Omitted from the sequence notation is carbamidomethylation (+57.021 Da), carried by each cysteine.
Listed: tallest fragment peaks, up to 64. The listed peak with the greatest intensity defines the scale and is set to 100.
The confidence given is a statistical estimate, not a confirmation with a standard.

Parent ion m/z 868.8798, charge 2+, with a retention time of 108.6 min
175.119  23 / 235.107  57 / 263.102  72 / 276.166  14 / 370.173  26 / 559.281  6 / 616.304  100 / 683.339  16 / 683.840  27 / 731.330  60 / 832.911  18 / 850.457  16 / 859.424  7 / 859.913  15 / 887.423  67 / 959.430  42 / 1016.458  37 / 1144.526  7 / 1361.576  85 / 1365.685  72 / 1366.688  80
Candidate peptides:
1. DFIGCQEGVDGPGETR (confident)
Mods: only the fixed ones; Formula: C71H109N21O28S; Calculated monoisotopic mass: 1735.7472 Da; Share of listed intensity explained: 62%; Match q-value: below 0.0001; Protein: Nucleoid-associated protein PP_0973 (PP_0973, Q88P80); Organism: Pseudomonas putida
Peaks accounted for:
y_1: 175.119
y_2: 276.166
y_5: 559.281
y_6: 616.304
y_7: 731.330
y_9: 887.423
y_10: 1016.458
y_11: 1144.526
y_13: 1361.576
b_2: 263.102
a_2: 235.107

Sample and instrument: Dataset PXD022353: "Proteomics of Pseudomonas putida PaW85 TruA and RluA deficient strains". Source species: Pseudomonas putida KT2440. Recorded for this sample: strain: PaW85 (KT2440 isogenic); material: whole cells; genotype: wild type; medium: M9 glucose + casamino acids; time: mid-log phase. Proteolytic enzyme: trypsin. Mass spectrometer used: LTQ Orbitrap XL.